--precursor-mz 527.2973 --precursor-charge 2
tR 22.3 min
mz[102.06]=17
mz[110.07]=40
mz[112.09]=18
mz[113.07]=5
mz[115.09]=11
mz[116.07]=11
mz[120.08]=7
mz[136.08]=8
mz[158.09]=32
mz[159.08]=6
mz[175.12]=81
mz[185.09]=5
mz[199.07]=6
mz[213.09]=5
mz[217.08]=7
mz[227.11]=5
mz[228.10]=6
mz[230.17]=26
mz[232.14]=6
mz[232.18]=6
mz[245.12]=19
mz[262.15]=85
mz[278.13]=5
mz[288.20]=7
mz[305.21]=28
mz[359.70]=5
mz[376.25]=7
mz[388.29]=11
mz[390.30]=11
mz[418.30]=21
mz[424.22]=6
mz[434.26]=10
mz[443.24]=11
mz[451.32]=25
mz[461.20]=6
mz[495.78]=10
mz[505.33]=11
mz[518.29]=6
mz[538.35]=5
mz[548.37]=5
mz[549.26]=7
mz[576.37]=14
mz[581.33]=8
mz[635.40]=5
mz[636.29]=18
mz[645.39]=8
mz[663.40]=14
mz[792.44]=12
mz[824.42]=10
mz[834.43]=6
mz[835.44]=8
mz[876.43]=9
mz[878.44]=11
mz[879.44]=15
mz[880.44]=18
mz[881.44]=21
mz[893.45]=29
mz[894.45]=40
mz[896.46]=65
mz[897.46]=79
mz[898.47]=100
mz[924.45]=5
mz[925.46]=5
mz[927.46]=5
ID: [TMTpro]-ISASESR (99%)
PTMs: a TMTpro tag on the N-terminus | Chemical formula: C37[13C]7H77N11[15N]2O16 | Monoisotopic mass: 1052.5787 Da | Error: +1.3 ppm | Explained intensity: 38% | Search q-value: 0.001 | From protein: ATP synthase subunit alpha, chloroplastic (atpA, P56757) | Protein positions: 122-128 | Neutral mass: 1052.580 Da
Interpreted peaks:
mz[102.06]=17 <imm. E>
mz[110.07]=40 <unassigned>
mz[112.09]=18 <imm. R-NH3>
mz[113.07]=5 <unassigned>
mz[115.09]=11 <unassigned>
mz[116.07]=11 <unassigned>
mz[120.08]=7 <unassigned>
mz[136.08]=8 <unassigned>
mz[158.09]=32 <y1-NH3>
mz[159.08]=6 <unassigned>
mz[175.12]=81 <y1>
mz[185.09]=5 <unassigned>
mz[199.07]=6 <unassigned>
mz[213.09]=5 <unassigned>
mz[217.08]=7 <unassigned>
mz[227.11]=5 <unassigned>
mz[228.10]=6 <unassigned>
mz[230.17]=26 <unassigned>
mz[232.14]=6 <unassigned>
mz[232.18]=6 <unassigned>
mz[245.12]=19 <y2-NH3>
mz[262.15]=85 <y2>
mz[278.13]=5 <unassigned>
mz[288.20]=7 <unassigned>
mz[305.21]=28 <whole tag>
mz[359.70]=5 <unassigned>
mz[376.25]=7 <unassigned>
mz[388.29]=11 <unassigned>
mz[390.30]=11 <a1>
mz[418.30]=21 <b1>
mz[424.22]=6 <unassigned>
mz[434.26]=10 <unassigned>
mz[443.24]=11 <unassigned>
mz[451.32]=25 <unassigned>
mz[461.20]=6 <y4-NH3>
mz[495.78]=10 <unassigned>
mz[505.33]=11 <b2>
mz[518.29]=6 <precursor-H2O²⁺>
mz[538.35]=5 <unassigned>
mz[548.37]=5 <a3>
mz[549.26]=7 <y5>
mz[576.37]=14 <b3>
mz[581.33]=8 <unassigned>
mz[635.40]=5 <a4>
mz[636.29]=18 <y6>
mz[645.39]=8 <b4-H2O>
mz[663.40]=14 <b4>
mz[792.44]=12 <b5>
mz[824.42]=10 <unassigned>
mz[834.43]=6 <unassigned>
mz[835.44]=8 <unassigned>
mz[876.43]=9 <unassigned>
mz[878.44]=11 <unassigned>
mz[879.44]=15 <unassigned>
mz[880.44]=18 <unassigned>
mz[881.44]=21 <unassigned>
mz[893.45]=29 <unassigned>
mz[894.45]=40 <unassigned>
mz[896.46]=65 <unassigned>
mz[897.46]=79 <unassigned>
mz[898.47]=100 <unassigned>
mz[924.45]=5 <unassigned>
mz[925.46]=5 <unassigned>
mz[927.46]=5 <unassigned>

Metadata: Organism: Arabidopsis thaliana. Protease for the digest: trypsin. Mass spectrometer Q Exactive HF, fragmentation HCD.